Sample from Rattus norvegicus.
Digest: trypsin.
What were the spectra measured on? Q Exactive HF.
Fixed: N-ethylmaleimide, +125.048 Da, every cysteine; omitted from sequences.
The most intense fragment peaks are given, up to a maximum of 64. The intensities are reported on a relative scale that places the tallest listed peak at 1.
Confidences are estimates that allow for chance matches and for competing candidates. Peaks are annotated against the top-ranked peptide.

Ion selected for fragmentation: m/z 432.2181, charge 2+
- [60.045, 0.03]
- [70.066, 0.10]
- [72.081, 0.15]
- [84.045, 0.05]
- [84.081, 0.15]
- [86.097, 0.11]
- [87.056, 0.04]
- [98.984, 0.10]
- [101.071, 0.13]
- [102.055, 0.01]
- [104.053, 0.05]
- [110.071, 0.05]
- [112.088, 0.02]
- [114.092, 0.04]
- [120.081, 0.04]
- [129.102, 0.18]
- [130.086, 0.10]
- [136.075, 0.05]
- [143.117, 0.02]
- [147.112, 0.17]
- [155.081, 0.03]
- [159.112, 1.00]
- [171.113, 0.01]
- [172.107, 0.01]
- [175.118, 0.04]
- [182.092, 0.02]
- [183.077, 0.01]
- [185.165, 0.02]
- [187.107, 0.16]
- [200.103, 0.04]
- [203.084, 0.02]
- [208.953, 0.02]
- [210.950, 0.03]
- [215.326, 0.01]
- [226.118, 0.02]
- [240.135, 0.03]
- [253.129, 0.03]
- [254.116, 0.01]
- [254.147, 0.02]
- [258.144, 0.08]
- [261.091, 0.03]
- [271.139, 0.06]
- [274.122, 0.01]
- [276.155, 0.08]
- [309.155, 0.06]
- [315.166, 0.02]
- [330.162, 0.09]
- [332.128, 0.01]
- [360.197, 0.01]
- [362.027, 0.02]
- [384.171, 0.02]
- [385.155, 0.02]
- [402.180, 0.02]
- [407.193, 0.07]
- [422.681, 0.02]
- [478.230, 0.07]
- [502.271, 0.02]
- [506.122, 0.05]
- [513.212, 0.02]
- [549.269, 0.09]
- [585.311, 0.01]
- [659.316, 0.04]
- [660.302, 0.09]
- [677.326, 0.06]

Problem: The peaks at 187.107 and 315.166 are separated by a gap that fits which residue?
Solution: That is a gap of 128.059, so it matches glutamine (Q) (residue mass 128.059).

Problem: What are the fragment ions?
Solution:
147.112  y1 +K
276.155  y2 +E
407.193  y3 +M
478.230  y4 +A
549.269  y5 +A
677.326  y6 +Q
187.107  b2 +SV
315.166  b3 +Q
129.102  y1-H2O
130.086  y1-NH3
258.144  y2-H2O
659.316  y6-H2O
660.302  y6-NH3
330.162  y6-H2O++
60.045  a1
159.112  a2
172.107  internal QA-CO
200.103  internal QA
203.084  internal AM
261.091  internal ME
271.139  internal QAA
274.122  internal AAM
332.128  internal AME
402.180  internal QAAM
72.081  immonium V
84.045  immonium E-H2O
84.081  immonium K-NH3
101.071  immonium Q
102.055  immonium E
104.053  immonium M

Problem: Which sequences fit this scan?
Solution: SVQAAMEK - very high, 99%

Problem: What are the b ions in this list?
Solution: b2 and b3.

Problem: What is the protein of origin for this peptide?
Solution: Delta(3,5)-Delta(2,4)-dienoyl-CoA isomerase, mitochondrial (Ech1, Q62651), residues 309 to 316.

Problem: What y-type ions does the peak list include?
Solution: y1, y2, y3, y4, y5 and y6.